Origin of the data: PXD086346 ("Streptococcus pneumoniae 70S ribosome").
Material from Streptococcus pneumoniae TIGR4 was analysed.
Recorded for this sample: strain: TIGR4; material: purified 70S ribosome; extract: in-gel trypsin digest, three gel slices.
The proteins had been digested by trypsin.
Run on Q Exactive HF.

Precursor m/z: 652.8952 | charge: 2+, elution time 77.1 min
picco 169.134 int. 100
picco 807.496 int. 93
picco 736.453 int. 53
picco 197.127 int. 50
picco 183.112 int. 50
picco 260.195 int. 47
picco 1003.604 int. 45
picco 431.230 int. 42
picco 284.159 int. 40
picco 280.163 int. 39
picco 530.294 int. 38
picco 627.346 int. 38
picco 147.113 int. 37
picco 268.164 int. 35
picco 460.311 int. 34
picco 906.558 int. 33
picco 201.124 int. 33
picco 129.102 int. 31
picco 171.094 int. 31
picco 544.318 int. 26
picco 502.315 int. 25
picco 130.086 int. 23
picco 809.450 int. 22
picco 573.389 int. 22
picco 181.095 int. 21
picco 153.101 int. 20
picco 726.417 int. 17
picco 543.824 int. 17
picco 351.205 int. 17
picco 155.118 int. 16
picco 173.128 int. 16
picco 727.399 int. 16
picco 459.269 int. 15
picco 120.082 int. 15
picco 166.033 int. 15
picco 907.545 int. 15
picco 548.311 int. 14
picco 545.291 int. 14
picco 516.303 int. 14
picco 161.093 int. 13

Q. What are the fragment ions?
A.
129.102	y_1-H2O
130.086	y_1-NH3
147.113	y_1
169.134	int. PV-CO
173.128	a_2
183.112	b_2-H2O
197.127	int. PV
201.124	b_2
260.195	y_2
268.164	int. PVA
284.159	b_3-H2O
431.230	int. PVAY
460.311	y_4
502.315	y_9(2+)
543.824	y_10-H2O(2+)
544.318	y_10-NH3(2+)
573.389	y_5
736.453	y_6
807.496	y_7
906.558	y_8
1003.604	y_9

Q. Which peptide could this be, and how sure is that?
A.
#1 ISTPVAYLTVIK - high

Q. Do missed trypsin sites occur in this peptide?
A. It has none.

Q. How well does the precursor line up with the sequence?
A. +0.5 ppm, based on a calculated m/z of 652.8948.

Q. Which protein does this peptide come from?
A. Cd(2+)-exporting ATPase (SP_2101, A0A0H2US09), residues 346 to 357.

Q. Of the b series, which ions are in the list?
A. b2.